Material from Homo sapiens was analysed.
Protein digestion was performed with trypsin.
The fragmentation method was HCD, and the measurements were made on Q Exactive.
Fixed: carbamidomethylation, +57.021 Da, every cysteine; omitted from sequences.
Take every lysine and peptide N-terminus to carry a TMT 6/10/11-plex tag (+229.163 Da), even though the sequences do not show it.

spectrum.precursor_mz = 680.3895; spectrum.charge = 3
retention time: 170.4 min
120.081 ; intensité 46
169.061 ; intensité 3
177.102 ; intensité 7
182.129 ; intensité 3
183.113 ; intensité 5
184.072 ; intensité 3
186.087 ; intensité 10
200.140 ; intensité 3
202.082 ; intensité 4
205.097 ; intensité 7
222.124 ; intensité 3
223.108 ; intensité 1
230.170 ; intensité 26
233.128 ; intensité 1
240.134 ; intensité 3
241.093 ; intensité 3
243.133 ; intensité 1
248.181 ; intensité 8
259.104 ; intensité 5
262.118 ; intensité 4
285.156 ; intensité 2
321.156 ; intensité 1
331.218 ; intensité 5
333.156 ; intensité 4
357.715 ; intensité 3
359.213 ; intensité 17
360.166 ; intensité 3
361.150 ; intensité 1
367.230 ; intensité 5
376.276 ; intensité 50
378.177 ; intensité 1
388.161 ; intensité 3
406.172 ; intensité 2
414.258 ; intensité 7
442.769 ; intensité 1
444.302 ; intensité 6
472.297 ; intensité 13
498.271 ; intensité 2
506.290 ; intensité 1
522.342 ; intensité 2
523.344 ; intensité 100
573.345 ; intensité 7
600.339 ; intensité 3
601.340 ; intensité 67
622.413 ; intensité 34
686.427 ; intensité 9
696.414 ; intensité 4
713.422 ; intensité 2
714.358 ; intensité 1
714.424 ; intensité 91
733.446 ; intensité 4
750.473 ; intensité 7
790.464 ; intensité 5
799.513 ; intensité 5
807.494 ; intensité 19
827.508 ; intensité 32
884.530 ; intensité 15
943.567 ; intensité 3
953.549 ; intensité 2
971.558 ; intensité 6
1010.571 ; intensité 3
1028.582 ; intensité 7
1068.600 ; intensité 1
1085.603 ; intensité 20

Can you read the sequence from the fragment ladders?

The precursor m/z of 680.3895 at charge 3+ translates to a neutral mass of 2038.147 Da.

Here is the y series, read from the C-terminus and starting from water plus a proton (19.018):
y1 376.276: +357.258 = K(+229.16)
y2 523.344: +147.068 = F
y3 622.413: +99.069 = V
y4 750.473: +128.060 = Q
y5 807.494: +57.021 = G
y(n) 1068.600: +261.106 = a gap (could be F + N, in either order)
Remainder from the last y ion to MH+: 970.55 = residues left unassigned

Starting from a proton (1.007), the b series reads from the N-terminus:
b1 359.213: +358.206 = E with the terminal +229.16
b2 472.297: +113.084 = L/I
b3 601.340: +129.043 = E
b4 714.424: +113.084 = L/I
b5 827.508: +113.084 = L/I
b6 884.530: +57.022 = G
b7 971.558: +87.028 = S
b8 1028.582: +57.024 = G
b9 1085.603: +57.021 = G

From b 1085.603, y 807.494 and the neutral mass: 147.06 = F

The spectrum matches EIELIGSGGFGQVFK, whose calculated mass is 2038.150 Da. The mass differences alone cannot distinguish L from I.

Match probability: 99%
Peaks accounted for: F immonium 120.081; int. GF-CO 177.102; int. GSG-H2O 184.072; int. GQ 186.087; int. GSG 202.082; int. GF 205.097; whole tag 230.170; int. IE 243.133; int. GSGG 259.104; int. GGF 262.118; int. GQV 285.156; a1 331.218; int. FGQ 333.156; b1 359.213; y4-NH3++ 367.230; y1 376.276; a2 444.302; b2 472.297; y7++ 506.290; y2 523.344; a3 573.345; b3 601.340; y3 622.413; a4 686.427; b4-H2O 696.414; b4 714.424; y4-NH3 733.446; y4 750.473; y5-NH3 790.464; a5 799.513; y5 807.494; b5 827.508; b6 884.530; a7 943.567; b7-H2O 953.549; b7 971.558; b8-H2O 1010.571; b8 1028.582; y8 1068.600; b9 1085.603